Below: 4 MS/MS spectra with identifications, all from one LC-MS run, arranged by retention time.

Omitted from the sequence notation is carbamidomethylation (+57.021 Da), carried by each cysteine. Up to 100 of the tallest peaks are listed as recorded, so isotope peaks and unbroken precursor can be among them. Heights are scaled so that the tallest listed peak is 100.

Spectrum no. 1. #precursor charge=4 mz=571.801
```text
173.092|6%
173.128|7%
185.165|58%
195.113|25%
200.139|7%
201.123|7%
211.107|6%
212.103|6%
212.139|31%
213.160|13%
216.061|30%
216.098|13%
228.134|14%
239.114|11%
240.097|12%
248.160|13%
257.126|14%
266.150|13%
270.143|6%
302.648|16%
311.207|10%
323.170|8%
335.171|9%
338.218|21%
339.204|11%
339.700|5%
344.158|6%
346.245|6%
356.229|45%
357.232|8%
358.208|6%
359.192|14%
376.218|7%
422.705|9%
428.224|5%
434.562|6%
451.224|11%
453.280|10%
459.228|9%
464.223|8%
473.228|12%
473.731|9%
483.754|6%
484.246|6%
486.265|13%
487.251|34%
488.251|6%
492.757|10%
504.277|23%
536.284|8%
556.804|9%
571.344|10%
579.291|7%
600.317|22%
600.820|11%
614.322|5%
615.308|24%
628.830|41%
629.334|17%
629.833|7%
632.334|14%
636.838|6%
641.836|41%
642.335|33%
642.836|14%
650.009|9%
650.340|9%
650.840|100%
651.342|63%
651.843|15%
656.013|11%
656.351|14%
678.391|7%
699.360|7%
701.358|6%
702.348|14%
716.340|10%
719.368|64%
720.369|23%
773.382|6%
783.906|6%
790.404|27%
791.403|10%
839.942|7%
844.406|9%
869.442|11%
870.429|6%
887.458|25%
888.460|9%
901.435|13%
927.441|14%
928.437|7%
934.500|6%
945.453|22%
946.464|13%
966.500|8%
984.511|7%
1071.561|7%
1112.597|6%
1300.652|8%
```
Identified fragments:
m/z 195.113: PP internal
m/z 200.139: VQ-28 internal
m/z 216.098: SQ internal
m/z 228.134: VQ internal
m/z 248.160: y2
m/z 257.126: QQ internal
m/z 266.150: PPA internal
m/z 323.170: QPP internal
m/z 338.218: b3-18
m/z 339.204: b3-17
m/z 339.700: b6^2
m/z 344.158: SQQ internal
m/z 356.229: b3
m/z 357.232: b3+i
m/z 358.208: y3-18
m/z 359.192: y3-17
m/z 376.218: y3
m/z 453.280: b4
m/z 464.223: HQTP internal
m/z 483.754: y9-18^2
m/z 484.246: y9-17^2
m/z 486.265: y4-18
m/z 487.251: y4-17
m/z 488.251: y4-17+i
m/z 492.757: y9^2
m/z 504.277: y4
m/z 536.284: b9^2
m/z 579.291: PPQQQ internal
m/z 600.317: b10^2
m/z 600.820: b10^2+i
m/z 614.322: y5-18
m/z 615.308: y5-17
m/z 632.334: y5
m/z 641.836: b11-18^2
m/z 642.335: b11-18^2+i
m/z 642.836: b11-18^2+2i
m/z 650.840: b11^2
m/z 651.342: b11^2+i
m/z 651.843: b11^2+2i
m/z 678.391: b6
m/z 699.360: b12^2
m/z 701.358: y6-18
m/z 702.348: y6-17
m/z 719.368: y6
m/z 720.369: y6+i
m/z 773.382: y7-17
m/z 790.404: y7
m/z 791.403: y7+i
m/z 869.442: y8-18
m/z 870.429: y8-17
m/z 887.458: y8
m/z 888.460: y8+i
m/z 934.500: b8
m/z 966.500: y9-18
m/z 984.511: y9
m/z 1071.561: b9
Proposed peptide: KVQPPQQQHQTPPASQQQTK
Estimated confidence: 0.99
Formula: C97H158N32O32
Calculated mass: 2283.1720 Da
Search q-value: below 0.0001
Residues the ladder does not order: K1-Q3, P5-Q6, T19-K20

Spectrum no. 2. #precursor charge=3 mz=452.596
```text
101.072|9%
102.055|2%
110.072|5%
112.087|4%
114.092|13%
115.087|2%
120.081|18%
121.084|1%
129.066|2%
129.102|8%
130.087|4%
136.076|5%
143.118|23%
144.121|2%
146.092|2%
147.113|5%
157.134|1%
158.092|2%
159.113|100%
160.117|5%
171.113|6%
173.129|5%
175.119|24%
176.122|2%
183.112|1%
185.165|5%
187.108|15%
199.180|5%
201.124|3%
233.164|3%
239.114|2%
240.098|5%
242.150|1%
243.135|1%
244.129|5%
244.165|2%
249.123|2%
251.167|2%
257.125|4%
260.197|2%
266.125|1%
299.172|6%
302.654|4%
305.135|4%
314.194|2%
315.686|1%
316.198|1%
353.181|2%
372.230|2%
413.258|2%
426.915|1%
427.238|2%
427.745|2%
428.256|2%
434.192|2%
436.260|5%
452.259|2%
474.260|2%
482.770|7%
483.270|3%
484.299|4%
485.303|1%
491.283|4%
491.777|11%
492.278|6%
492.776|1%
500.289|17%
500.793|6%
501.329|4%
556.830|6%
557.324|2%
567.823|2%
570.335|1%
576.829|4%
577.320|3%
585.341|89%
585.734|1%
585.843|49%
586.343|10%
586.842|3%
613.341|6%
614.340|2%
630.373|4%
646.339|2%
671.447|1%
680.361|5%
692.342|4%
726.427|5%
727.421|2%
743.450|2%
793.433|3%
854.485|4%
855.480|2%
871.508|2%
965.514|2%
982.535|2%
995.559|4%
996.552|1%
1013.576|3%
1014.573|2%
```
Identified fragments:
m/z 101.072: Imm-Q
m/z 102.055: Imm-E
m/z 112.087: Imm-R-17
m/z 143.118: GI-28 internal
m/z 144.121: GI-28 internal+i
m/z 158.092: y1-17
m/z 159.113: a2
m/z 160.117: a2+i
m/z 171.113: GI internal
m/z 175.119: y1
m/z 176.122: y1+i
m/z 187.108: b2
m/z 242.150: IQ internal
m/z 243.135: LE internal
m/z 244.129: b3
m/z 251.167: y4^2
m/z 257.125: QQ internal
m/z 299.172: GIQ internal
m/z 314.194: y2-17
m/z 315.686: y5^2
m/z 372.230: y6^2
m/z 413.258: y3-17
m/z 436.260: y7^2
m/z 484.299: y4-17
m/z 485.303: y4-17+i
m/z 491.283: y8-18^2
m/z 491.777: y8-17^2
m/z 492.278: y8-17^2+i
m/z 492.776: y8-17^2+2i
m/z 500.289: y8^2
m/z 500.793: y8^2+i
m/z 501.329: y4
m/z 556.830: y9^2
m/z 576.829: y10-17^2
m/z 585.341: y10^2
m/z 585.843: y10^2+i
m/z 586.343: y10^2+2i
m/z 586.842: y10^2+3i
m/z 630.373: y5
m/z 743.450: y6
m/z 854.485: y7-17
m/z 871.508: y7
m/z 982.535: y8-17
Proposed peptide: SVGIQQLEAVRR
Estimated confidence: 0.99
Formula: C57H102N20O18
Calculated mass: 1354.7681 Da
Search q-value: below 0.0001
Residues the ladder does not order: S1-V2, A9-R11

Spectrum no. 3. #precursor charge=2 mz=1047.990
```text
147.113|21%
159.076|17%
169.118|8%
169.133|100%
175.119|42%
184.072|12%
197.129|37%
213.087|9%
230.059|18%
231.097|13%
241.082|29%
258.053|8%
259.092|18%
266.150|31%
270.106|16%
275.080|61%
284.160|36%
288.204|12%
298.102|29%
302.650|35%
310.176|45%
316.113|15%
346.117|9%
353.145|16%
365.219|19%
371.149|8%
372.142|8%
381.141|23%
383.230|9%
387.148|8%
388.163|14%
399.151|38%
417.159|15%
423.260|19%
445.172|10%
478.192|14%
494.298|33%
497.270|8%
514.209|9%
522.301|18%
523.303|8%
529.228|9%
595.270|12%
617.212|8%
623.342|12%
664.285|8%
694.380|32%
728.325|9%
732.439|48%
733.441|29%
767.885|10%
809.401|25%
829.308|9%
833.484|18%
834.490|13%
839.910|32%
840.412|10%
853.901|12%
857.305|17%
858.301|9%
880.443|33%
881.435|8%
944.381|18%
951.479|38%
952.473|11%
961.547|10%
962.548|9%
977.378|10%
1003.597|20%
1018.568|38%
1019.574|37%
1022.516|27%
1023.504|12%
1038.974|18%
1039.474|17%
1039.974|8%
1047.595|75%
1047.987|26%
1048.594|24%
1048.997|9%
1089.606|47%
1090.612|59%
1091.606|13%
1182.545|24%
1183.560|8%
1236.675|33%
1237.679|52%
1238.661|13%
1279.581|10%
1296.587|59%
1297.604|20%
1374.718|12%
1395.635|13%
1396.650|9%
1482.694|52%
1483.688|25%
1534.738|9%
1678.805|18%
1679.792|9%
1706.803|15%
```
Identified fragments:
m/z 147.113: y1
m/z 231.097: a2
m/z 241.082: b2-18
m/z 259.092: b2
m/z 266.150: PVS-18 internal
m/z 284.160: PVS internal
m/z 298.102: b3-18
m/z 310.176: y2
m/z 316.113: b3
m/z 346.117: NCA internal
m/z 383.230: PVSV internal
m/z 399.151: b4-18
m/z 417.159: b4
m/z 423.260: y3
m/z 494.298: y4
m/z 497.270: PVSVN internal
m/z 514.209: b5
m/z 595.270: b6-18
m/z 623.342: y5
m/z 694.380: y6
m/z 809.401: y7
m/z 839.910: y16^2
m/z 840.412: y16^2+i
m/z 880.443: y8
m/z 881.435: y17-18^2
m/z 951.479: y9
m/z 1022.516: y10
m/z 1038.974: prec-18^2
m/z 1039.474: prec-18^2+i
m/z 1039.974: prec-18^2+2i
m/z 1047.987: prec^2
m/z 1182.545: y11
m/z 1296.587: y12
m/z 1482.694: y14
m/z 1483.688: y14+i
m/z 1678.805: y16
Proposed peptide: EEGTPVSVNCAAADAEALYK
Estimated confidence: 0.99
Formula: C88H139N23O34S
Calculated mass: 2093.9575 Da
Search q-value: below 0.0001
Residues the ladder does not order: S7-V8
Probable second peptide in the scan: CNIGDCHFAGQTPISFIR, charge 2, m/z 1046.99; its peaks: y1 175.119, b2 275.080, y2 288.204, b3 388.163, y4 522.301, y6 732.439, y7 833.484, b7 857.305, y8 961.547, y9 1018.568, y10 1089.606, y11 1236.675

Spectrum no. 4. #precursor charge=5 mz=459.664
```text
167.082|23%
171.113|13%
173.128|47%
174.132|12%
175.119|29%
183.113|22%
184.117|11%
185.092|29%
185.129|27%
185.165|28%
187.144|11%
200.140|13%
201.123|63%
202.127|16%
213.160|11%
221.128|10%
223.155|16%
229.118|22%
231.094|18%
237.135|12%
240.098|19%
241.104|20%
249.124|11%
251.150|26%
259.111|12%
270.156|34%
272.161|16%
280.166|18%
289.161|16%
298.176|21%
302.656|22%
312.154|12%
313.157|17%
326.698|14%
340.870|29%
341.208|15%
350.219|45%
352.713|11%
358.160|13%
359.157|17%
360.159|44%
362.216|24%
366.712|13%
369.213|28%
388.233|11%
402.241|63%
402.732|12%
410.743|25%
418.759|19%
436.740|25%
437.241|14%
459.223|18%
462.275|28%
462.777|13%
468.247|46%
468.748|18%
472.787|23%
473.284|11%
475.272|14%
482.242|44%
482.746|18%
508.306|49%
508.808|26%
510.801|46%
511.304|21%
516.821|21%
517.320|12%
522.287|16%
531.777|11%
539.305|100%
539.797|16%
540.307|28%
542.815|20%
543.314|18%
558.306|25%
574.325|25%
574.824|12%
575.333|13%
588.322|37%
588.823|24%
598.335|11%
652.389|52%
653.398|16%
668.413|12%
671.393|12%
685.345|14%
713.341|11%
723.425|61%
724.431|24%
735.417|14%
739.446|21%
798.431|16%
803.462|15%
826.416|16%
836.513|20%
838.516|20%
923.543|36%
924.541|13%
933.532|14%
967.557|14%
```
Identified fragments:
m/z 175.119: y1
m/z 185.165: a2
m/z 213.160: b2
m/z 270.156: y4^2
m/z 272.161: SLA internal
m/z 280.166: PSL-18 internal
m/z 289.161: y2
m/z 298.176: PSL internal
m/z 326.698: y5^2
m/z 340.870: y9^3
m/z 341.208: y9^3+i
m/z 350.219: b3
m/z 362.216: y6^2
m/z 369.213: PSLA internal
m/z 418.759: y7^2
m/z 462.275: y8^2
m/z 462.777: y8^2+i
m/z 472.787: b8^2
m/z 473.284: b8^2+i
m/z 508.306: b9^2
m/z 508.808: b9^2+i
m/z 510.801: y9^2
m/z 511.304: y9^2+i
m/z 539.305: y4
m/z 540.307: y4+i
m/z 574.325: prec^4
m/z 588.322: b10^2
m/z 588.823: b10^2+i
m/z 652.389: y5
m/z 653.398: y5+i
m/z 723.425: y6
m/z 724.431: y6+i
m/z 836.513: y7
m/z 923.543: y8
m/z 924.541: y8+i
Proposed peptide: LVHIDRPLACVPSLAIHLNR
Estimated confidence: 0.99
Formula: C102H172N32O26S
Calculated mass: 2293.2841 Da
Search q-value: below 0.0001
Residues the ladder does not order: L1-V2, I4-L8, H17-L18
Probable second peptide in the scan: LAVEEVASHILAK, charge 3, m/z 460.60; its peaks: b2 185.129, y6 668.413, y7 739.446, y8 838.516, y9 967.557

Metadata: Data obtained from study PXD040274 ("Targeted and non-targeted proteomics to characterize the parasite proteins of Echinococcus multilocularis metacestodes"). Organism of origin: Echinococcus multilocularis. The sample: material: metacestode vesicle tissue; method: nanoLC C18, Q Exactive, data-dependent label-free. Proteolysis: trypsin. Dissociation method: HCD.